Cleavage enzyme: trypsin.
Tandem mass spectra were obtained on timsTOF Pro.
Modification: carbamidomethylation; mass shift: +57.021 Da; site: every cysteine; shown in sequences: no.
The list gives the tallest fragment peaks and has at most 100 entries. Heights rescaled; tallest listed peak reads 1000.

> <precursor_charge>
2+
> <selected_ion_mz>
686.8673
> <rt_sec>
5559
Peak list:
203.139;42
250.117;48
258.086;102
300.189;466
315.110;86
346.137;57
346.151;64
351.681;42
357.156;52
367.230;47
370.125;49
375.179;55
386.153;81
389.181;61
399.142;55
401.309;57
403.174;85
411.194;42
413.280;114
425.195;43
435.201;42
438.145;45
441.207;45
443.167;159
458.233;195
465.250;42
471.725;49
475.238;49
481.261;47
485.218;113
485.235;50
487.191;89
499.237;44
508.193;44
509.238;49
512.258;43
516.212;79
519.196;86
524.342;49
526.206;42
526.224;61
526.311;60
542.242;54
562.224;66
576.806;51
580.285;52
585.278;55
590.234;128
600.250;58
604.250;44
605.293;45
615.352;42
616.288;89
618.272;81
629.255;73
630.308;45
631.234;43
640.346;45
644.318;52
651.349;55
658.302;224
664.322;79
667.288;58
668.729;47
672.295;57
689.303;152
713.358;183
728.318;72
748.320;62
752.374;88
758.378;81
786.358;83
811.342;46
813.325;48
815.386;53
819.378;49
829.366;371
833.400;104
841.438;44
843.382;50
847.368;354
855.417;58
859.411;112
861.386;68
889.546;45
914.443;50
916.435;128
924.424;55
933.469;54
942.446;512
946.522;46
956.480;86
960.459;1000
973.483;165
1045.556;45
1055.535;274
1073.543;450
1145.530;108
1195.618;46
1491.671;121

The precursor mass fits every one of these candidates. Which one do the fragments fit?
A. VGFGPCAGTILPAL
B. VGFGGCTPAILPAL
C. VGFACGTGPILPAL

The answer is A. Count the b and y ions that match: 9 for A, 6 for B and 6 for C.

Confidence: 99%
Fragment annotation:
203.139 → y2
300.189 → y3
413.280 → y4
458.233 → b5
618.272 → b6
689.303 → b7
847.368 → b9
960.459 → b10
1073.543 → b11
600.250 → b6-18
728.318 → b8-18
829.366 → b9-18
942.446 → b10-18
1055.535 → b11-18
819.378 → a9
315.110 → int(GPC)